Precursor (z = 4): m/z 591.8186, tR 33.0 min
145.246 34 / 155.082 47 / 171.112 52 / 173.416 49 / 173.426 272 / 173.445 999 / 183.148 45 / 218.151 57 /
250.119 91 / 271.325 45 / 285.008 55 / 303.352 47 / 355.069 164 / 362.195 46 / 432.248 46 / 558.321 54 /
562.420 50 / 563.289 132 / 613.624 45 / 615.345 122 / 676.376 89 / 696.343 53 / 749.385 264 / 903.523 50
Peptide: VALKDGSIKEFENAISVMDVAK
Confidence: 0.60
Next best: other (confidence 0.40)
Fragment matches: 218.151 -> y2 +AK; 432.248 -> y4 +DV; 563.289 -> y5 +M; 749.385 -> y7 +SV; 171.112 -> b2 +VA

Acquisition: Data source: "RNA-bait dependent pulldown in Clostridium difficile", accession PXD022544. Material from Clostridioides difficile 630 was analysed. Sample conditions: strain: 630; material: cell lysate; extract: RNA-bait pull-down eluate (streptavidin beads). Digestion protease: trypsin. Tandem mass spectra were obtained on Orbitrap Fusion by means of HCD fragmentation.